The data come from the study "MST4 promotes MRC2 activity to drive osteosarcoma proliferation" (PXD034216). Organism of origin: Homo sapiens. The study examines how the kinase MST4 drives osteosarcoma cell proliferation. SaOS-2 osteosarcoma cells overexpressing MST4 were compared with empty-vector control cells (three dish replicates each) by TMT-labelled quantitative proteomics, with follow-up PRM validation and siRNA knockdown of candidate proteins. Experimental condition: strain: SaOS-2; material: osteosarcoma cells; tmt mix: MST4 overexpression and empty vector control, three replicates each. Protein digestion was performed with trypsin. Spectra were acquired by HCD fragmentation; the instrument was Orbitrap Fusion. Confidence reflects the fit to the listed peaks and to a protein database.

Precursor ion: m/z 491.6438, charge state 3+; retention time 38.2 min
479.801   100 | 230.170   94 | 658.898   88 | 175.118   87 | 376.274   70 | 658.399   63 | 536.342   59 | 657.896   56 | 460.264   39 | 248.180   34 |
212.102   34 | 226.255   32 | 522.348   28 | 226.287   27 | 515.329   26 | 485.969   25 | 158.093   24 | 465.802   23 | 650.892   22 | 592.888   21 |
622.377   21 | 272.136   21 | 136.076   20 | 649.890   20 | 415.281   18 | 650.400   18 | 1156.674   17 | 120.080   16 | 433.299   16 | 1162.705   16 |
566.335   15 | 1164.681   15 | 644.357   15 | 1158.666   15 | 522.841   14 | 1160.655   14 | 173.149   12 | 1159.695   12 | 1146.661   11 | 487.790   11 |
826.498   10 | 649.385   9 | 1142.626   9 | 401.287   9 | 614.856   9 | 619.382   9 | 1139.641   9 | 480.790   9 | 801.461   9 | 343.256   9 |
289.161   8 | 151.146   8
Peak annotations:
- 175.118: y1+ +R
- 289.161: y2+ +N
- 515.329: y4+ +IL
- 343.256: b1+ +(tmt)-L
- 415.281: b3++ +K(tmt)E
- 479.801: b4++ +E
- 536.342: b5++ +I
- 592.888: b6++ +L
- 158.093: y1-NH3+
- 272.136: y2-NH3+
- 485.969: precursor-NH3+++
- 230.170: whole tag
Match: (tmt)-LK(tmt)EEILNR (0.98)
Monoisotopic mass: 1471.9128 Da; Matched intensity: 36%; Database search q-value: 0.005; Precursor neutral mass: 1471.910 Da; Residues the ladder does not order: K2-E3